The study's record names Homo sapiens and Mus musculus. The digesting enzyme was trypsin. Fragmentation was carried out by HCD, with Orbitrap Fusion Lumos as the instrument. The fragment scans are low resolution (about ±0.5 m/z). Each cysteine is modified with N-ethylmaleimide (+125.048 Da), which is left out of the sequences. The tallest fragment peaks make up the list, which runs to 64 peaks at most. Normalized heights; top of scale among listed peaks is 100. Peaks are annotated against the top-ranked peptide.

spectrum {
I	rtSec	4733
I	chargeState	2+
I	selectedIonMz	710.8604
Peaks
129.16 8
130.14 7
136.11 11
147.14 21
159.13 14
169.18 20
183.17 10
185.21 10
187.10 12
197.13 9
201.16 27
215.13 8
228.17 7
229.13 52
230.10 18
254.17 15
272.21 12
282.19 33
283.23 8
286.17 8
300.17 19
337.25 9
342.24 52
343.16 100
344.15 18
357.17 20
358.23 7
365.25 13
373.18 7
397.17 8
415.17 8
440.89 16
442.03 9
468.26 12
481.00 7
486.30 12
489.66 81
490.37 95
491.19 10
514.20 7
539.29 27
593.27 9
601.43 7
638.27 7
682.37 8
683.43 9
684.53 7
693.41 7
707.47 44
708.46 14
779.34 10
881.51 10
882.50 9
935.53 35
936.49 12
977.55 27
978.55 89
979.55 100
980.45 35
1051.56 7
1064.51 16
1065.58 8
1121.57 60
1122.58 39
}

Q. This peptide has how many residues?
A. Peptide length = 13 residues.

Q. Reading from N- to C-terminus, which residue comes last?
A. It is lysine (K).

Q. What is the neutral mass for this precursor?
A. Computed: 1419.706 Da. Method: (m/z − 1.00728) × 2.

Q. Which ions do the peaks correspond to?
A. 147.14 [y1], 343.16 [y3], 539.29 [y5], 707.47 [y7], 935.53 [y8], 1064.51 [y9], 1121.57 [y10], 201.16 [b2], 300.17 [b3], 357.17 [b4], 486.30 [b5], 979.55 [b9], 129.16 [y1-H2O], 228.17 [y2-H2O], 229.13 [y2-NH3], 183.17 [b2-H2O], 282.19 [b3-H2O], 468.26 [b5-H2O], 272.21 [a3], 708.46 [y7 isotope], 936.49 [y8 isotope], 980.45 [b9 isotope], 1065.58 [y9 isotope], 1122.58 [y10 isotope]

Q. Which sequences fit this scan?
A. (+42.01)-ASVGECPAPVPVK
ID confidence: 99%

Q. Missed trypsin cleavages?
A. Missed cleavages: none.

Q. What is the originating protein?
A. ATP synthase F(0) complex subunit f, mitochondrial (ATP5MF, P56134, Homo sapiens), residues 2 to 14.